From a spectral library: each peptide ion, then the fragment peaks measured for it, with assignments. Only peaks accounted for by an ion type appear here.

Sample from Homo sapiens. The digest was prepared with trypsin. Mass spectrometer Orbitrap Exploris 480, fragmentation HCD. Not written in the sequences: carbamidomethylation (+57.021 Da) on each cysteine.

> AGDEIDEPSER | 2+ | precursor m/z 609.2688
129.07: 11.8 <b2> / 173.06: 8.0 <int. GD> / 175.12: 63.6 <y1> / 217.08: 8.3 <int. SE> / 244.09: 39.3 <b3> / 245.08: 30.8 <int. DE> / 302.10: 12.6 <int. GDE> / 304.16: 4.3 <y2>
340.15: 4.5 <int. DEI-H2O> / 345.14: 12.6 <a4> / 355.12: 7.2 <b4-H2O> / 358.16: 4.4 <int. DEI> / 373.14: 32.8 <b4> / 391.19: 3.4 <y3> / 471.22: 8.9 <y4-NH3> / 488.25: 71.3 <y4>
599.27: 9.1 <y5-H2O> / 617.29: 43.9 <y5> / 714.31: 4.7 <y6-H2O> / 732.31: 100.0 <y6> / 845.40: 37.2 <y7> / 974.45: 11.8 <y8>
How sure: 99%

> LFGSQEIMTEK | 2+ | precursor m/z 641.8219
120.08: 89.5 <imm F> / 233.16: 100.0 <a2> / 258.14: 10.4 <y2-H2O> / 261.16: 19.6 <b2> / 273.12: 9.2 <int. GSQ> / 377.21: 16.9 <y3> / 402.16: 10.3 <int. GSQE> / 508.25: 33.2 <y4>
621.32: 14.9 <y5> / 750.38: 11.9 <y6> / 861.40: 11.4 <y7-NH3> / 965.47: 13.7 <y8> / 1004.46: 11.2 <y9-H2O> / 1022.48: 75.0 <y9> / 1169.54: 19.6 <y10>
How sure: 99%

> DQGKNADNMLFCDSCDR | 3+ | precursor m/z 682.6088
120.08: 46.8 <imm F> / 175.12: 26.6 <y1> / 413.67: 13.1 <b8-NH3(2+)> / 537.21: 51.3 <y4> / 652.24: 35.7 <y5> / 729.31: 15.0 <b7> / 812.27: 67.0 <y6> / 826.35: 17.3 <b8-NH3>
843.37: 36.6 <b8> / 959.34: 100.0 <y7> / 974.40: 18.9 <b9> / 1072.43: 15.6 <y8>
How sure: 99%

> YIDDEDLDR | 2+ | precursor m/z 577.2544
136.08: 100.0 <imm Y> / 175.12: 22.8 <y1> / 249.16: 59.8 <a2> / 277.15: 11.3 <b2> / 403.23: 14.5 <y3> / 475.13: 9.3 <int. DDED> / 647.30: 20.5 <y5> / 762.32: 13.2 <y6>
877.35: 95.8 <y7> / 990.44: 10.5 <y8>
How sure: 99%